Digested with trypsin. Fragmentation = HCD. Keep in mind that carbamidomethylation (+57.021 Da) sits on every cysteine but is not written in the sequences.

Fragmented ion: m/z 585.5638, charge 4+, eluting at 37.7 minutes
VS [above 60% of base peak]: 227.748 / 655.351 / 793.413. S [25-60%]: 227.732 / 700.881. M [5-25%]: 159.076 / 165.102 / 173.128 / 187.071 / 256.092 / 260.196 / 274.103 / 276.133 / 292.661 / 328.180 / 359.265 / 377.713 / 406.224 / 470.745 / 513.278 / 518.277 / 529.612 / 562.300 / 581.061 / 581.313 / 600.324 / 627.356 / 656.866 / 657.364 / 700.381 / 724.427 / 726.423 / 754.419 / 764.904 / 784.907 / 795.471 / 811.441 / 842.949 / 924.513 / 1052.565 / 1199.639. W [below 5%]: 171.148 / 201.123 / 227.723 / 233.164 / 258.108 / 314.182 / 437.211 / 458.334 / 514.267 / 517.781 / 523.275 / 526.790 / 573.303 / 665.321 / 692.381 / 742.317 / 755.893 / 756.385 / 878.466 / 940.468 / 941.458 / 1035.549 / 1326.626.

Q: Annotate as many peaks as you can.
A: 260.196 y2 +LK; 359.265 y3 +V; 458.334 y4 +V; 724.427 y6 +HE; 795.471 y7 +A; 924.513 y8 +E; 1052.565 y9 +Q; 526.790 y9^2; 1199.639 y10 +F; 600.324 y10^2; 656.866 y11^2 +L; 700.381 y12^2 +S; 764.904 y13^2 +E; 793.413 y14^2 +G; 842.949 y15^2 +V; 562.300 y15^3; 878.466 y16^2 +A; 513.278 b4; 292.661 b5^2 +A; 655.351 b6 +A; 328.180 b6^2; 754.419 b7 +V; 377.713 b7^2; 811.441 b8 +G; 406.224 b8^2; 470.745 b9^2 +E; 514.267 b10^2 +S; 941.458 b17^2; 1035.549 y9-NH3; 517.781 y9-H2O^2; 518.277 y9-NH3^2; 755.893 y13-H2O^2; 756.385 y13-NH3^2; 784.907 y14-NH3^2; 627.356 a6; 726.423 a7; 581.061 p-H2O^4; 159.076 internal-GE-CO; 173.128 internal-SL-CO; 187.071 internal-GE; 201.123 internal-SL; 256.092 internal-GES-H2O; 258.108 internal-QE; 274.103 internal-GES; 276.133 internal-FQ; 437.211 internal-AHEV; 581.313 p-H2O^4 13C; 657.364 y11^2 13C; 700.881 y12^2 13C

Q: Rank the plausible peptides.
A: QRVEAAVGESLFQEAHEVVLK
Confidence in the match: near certain

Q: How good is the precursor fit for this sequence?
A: The calculated m/z equals 585.5643; accordingly, the error equals -0.9 ppm.

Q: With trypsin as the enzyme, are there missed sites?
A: The enzyme failed to cut after R2, giving a count of 1.

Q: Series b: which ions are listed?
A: b4, b5, b6, b7, b8, b9, b10 and b17.